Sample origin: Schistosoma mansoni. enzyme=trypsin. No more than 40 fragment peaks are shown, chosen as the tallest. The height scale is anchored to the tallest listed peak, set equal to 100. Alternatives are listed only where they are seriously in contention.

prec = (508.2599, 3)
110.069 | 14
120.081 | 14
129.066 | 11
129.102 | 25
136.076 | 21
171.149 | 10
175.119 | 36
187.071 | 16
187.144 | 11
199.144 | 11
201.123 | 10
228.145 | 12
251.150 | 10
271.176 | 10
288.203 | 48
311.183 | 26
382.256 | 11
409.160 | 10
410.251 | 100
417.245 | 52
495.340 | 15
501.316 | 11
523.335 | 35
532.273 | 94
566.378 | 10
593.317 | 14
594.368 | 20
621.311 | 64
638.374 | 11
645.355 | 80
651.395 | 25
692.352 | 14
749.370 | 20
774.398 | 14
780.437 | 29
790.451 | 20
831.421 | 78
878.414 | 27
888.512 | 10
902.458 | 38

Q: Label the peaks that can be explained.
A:
| m/z | ion |
|---|---|
| 175.119 | y1 +R |
| 288.203 | y2 +L |
| 417.245 | y3 +E |
| 532.273 | y4 +D |
| 645.355 | y5 +L |
| 774.398 | y6 +E |
| 831.421 | y7 +G |
| 902.458 | y8 +A |
| 228.145 | b2 +RA |
| 409.160 | b3 +T[Phospho] |
| 621.311 | b5 +VL |
| 692.352 | b6 +A |
| 749.370 | b7 +G |
| 878.414 | b8 +E |
| 271.176 | y2-17 |
| 311.183 | b3-98 |
| 410.251 | b4-98 |
| 523.335 | b5-98 |
| 594.368 | b6-98 |
| 651.395 | b7-98 |
| 780.437 | b8-98 |
| 593.317 | a5 |
| 129.066 | int. AG |
| 187.071 | int. GE |

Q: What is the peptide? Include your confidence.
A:
1. RAT[Phospho]VLAGELDELR | 99%

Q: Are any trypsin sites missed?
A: 1, namely after R1.

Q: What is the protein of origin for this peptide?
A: Paramyosin (A0A3Q0KIP4), residues 1663 to 1675 (not unique: other genes encoding it, 2).

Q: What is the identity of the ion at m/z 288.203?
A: m/z 288.203 corresponds to y2, i.e. the last 2 residues (LR), charge 1+.

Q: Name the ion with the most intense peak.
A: The peak at m/z 410.251 belongs to b4-98, i.e. the first 4 residues (RATV), charge 1+ after loss of phosphoric acid.